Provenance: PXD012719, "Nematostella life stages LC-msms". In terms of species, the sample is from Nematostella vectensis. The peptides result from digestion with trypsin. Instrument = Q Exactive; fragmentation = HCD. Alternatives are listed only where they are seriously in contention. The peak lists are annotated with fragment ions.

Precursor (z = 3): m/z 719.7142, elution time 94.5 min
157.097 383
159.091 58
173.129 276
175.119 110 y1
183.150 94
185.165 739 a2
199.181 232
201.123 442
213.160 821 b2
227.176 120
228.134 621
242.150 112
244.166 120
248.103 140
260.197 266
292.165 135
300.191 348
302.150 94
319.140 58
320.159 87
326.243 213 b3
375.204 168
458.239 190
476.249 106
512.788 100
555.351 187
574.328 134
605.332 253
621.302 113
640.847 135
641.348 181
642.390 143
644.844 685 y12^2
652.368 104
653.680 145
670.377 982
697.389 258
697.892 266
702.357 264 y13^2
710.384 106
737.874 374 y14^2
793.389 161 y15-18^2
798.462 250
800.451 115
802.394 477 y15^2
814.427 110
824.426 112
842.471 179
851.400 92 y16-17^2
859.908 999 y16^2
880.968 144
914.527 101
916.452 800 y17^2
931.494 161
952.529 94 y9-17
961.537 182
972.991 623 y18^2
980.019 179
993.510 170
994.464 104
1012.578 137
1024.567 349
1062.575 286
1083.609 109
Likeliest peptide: LVILDEADSMTPSAQAALRR
Reliability: very likely
Runners-up: none
PTMs: none
Intensity explained: 40%
Backbone bonds with an ion: 8 of 19
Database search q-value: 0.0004
From protein: Replication factor C subunit 4 (NEMVEDRAFT_v1g166761, A7S5R5)
Residues: 139-158
Residues the ladder does not order: L1-V2, S9-R19